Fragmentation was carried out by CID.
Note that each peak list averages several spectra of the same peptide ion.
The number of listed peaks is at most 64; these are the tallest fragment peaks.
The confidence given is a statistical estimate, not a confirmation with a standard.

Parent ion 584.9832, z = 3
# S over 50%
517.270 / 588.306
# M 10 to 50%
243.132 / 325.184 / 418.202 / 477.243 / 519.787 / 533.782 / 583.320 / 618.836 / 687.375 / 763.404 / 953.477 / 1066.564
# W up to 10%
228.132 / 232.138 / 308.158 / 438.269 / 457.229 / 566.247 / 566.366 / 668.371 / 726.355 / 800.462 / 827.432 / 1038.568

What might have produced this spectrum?
VQTRPQGGEIVAVGEGR
Probability correct: 99%

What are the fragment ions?
b2 = 228.132 | y2 = 232.138 | int EI = 243.132 | y4 = 418.202 | b9^2 = 477.243 | y5 = 517.270 | b10^2 = 533.782 | b11^2 = 583.320 | y6 = 588.306 | b12^2 = 618.836 | b13^2 = 668.371 | y7 = 687.375 | y15^2 = 763.404 | y8 = 800.462 | y16^2 = 827.432 | b9 = 953.477 | a10 = 1038.568 | b10 = 1066.564

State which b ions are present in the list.
b2, b9, b10, b11, b12 and b13.

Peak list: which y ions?
y2, y4, y5, y6, y7, y8, y15 and y16.

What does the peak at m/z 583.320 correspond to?
m/z 583.320 = b11^2; the first 11 residues (VQTRPQGGEIV), charge 2+.